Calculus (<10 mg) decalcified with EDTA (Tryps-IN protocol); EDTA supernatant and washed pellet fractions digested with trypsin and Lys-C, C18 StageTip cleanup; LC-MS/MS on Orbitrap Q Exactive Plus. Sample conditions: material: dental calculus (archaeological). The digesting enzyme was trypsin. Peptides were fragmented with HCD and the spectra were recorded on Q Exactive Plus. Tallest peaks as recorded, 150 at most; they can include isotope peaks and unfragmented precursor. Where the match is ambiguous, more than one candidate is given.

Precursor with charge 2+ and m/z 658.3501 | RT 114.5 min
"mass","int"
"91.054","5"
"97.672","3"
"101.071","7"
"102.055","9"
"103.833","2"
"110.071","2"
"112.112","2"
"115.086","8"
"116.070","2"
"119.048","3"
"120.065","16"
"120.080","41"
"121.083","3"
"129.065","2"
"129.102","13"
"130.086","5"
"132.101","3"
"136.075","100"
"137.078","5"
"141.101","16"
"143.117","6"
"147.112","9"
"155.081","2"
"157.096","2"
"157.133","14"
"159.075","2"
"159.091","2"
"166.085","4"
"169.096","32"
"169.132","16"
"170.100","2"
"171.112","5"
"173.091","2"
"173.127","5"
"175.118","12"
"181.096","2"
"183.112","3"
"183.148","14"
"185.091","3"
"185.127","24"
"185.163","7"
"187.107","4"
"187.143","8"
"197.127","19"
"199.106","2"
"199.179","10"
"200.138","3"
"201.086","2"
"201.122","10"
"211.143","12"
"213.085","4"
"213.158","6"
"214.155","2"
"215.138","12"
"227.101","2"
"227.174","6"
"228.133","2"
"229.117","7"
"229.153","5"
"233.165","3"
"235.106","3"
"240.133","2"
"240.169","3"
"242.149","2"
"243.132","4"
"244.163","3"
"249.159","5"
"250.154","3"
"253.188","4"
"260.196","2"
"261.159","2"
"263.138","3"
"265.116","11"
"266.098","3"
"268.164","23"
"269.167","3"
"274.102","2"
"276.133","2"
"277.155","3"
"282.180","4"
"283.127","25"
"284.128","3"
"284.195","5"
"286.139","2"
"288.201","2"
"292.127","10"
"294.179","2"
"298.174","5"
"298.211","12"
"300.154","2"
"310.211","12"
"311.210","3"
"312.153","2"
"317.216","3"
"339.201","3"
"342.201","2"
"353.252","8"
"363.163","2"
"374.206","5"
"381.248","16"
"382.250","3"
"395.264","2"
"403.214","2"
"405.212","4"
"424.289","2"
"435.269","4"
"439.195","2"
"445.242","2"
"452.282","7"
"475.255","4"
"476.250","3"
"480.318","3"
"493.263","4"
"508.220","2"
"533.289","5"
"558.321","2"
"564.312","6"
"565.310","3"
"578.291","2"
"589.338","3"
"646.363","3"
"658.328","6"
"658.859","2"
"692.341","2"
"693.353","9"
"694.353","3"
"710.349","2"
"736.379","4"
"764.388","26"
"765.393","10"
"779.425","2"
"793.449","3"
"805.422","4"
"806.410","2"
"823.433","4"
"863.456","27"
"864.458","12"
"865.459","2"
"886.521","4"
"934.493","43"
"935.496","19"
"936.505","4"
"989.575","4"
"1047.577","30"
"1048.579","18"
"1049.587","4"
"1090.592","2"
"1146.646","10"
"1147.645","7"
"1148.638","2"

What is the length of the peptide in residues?
11 residues in total.

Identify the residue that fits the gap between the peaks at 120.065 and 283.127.
The peaks are 163.062 apart, matching tyrosine (Y) with residue mass 163.063.

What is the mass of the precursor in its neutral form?
Neutral mass = 2 × (m/z − 1.00728) = 1314.686 Da.

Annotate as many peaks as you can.
immonium Q 101.071, y1-H2O 102.055, y1 120.065, immonium F 120.080, immonium F iso1 121.083, immonium Y 136.075, immonium Y iso1 137.078, a2 157.133, b2 185.127, y2-H2O 265.116, y2 283.127, y2 iso1 284.128, internal SPI 298.174, b3 298.211, internal QFS 363.163, internal PIY 374.206, internal IYQ 405.212, internal YQF 439.195, internal FSPI 445.242, y4-H2O 475.255, y4 493.263, b5 589.338, b7-H2O 805.422, b7-NH3 806.410, b7 823.433

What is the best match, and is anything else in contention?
{"ALIYQFSPIYT": 0.99}